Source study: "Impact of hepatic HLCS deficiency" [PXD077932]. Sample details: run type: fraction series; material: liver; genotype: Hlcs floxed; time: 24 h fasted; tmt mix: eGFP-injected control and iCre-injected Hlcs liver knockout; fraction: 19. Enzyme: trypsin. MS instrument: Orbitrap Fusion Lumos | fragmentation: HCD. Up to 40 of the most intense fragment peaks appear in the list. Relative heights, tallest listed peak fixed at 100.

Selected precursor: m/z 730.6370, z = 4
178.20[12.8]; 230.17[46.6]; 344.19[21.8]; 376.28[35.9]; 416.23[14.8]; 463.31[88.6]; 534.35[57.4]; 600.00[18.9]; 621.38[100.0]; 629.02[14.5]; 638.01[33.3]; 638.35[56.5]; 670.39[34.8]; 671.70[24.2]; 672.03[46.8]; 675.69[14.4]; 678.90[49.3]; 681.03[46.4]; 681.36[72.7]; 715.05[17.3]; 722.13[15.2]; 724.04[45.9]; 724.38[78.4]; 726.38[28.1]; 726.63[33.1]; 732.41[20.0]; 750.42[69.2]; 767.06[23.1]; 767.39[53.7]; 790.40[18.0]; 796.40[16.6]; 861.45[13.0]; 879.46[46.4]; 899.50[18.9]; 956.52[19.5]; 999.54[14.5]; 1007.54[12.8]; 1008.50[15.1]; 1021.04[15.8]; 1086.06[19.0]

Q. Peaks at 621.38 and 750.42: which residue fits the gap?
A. The gap comes to 129.04. The residue that fits is glutamate (E), residue mass 129.04.

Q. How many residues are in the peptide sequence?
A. The peptide has 21 residues.

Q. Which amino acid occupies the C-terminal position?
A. Lysine (K).

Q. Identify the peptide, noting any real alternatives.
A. [TMT6plex]-ADRDAAAVK[TMT6plex]PTENNEEESASK[TMT6plex] (confidence 0.99)

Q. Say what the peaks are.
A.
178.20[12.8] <unknown>; 230.17[46.6] <cleaved tag>; 344.19[21.8] <b4²⁺>; 376.28[35.9] <y1>; 416.23[14.8] <b2>; 463.31[88.6] <y2>; 534.35[57.4] <y3>; 600.00[18.9] <b13³⁺>; 621.38[100.0] <y4>; 629.02[14.5] <unknown>; 638.01[33.3] <b14³⁺>; 638.35[56.5] <b14³⁺ M+1>; 670.39[34.8] <b9-NH3²⁺>; 671.70[24.2] <unknown>; 672.03[46.8] <unknown>; 675.69[14.4] <unknown>; 678.90[49.3] <b9²⁺>; 681.03[46.4] <b15³⁺>; 681.36[72.7] <b15³⁺ M+1>; 715.05[17.3] <unknown>; 722.13[15.2] <unknown>; 724.04[45.9] <b16³⁺>; 724.38[78.4] <b16³⁺ M+1>; 726.38[28.1] <parent-NH3⁴⁺>; 726.63[33.1] <parent-NH3⁴⁺ M+1>; 732.41[20.0] <y5-H2O>; 750.42[69.2] <y5>; 767.06[23.1] <b17³⁺>; 767.39[53.7] <b17³⁺ M+1>; 790.40[18.0] <unknown>; 796.40[16.6] <unknown>; 861.45[13.0] <y6-H2O>; 879.46[46.4] <y6>; 899.50[18.9] <b13²⁺>; 956.52[19.5] <b14²⁺>; 999.54[14.5] <b8>; 1007.54[12.8] <unknown>; 1008.50[15.1] <y7>; 1021.04[15.8] <b15²⁺>; 1086.06[19.0] <unknown>

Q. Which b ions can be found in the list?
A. b2, b4, b8, b9, b13, b14, b15, b16 and b17.

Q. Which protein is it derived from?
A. Eukaryotic translation initiation factor 5B (Eif5b, Q05D44), residues 74 to 94.

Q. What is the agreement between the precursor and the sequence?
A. m/z (calc) = 730.6370; error = 0.0 ppm.

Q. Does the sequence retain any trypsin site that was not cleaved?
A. No cut occurred after R3, so the count is 1.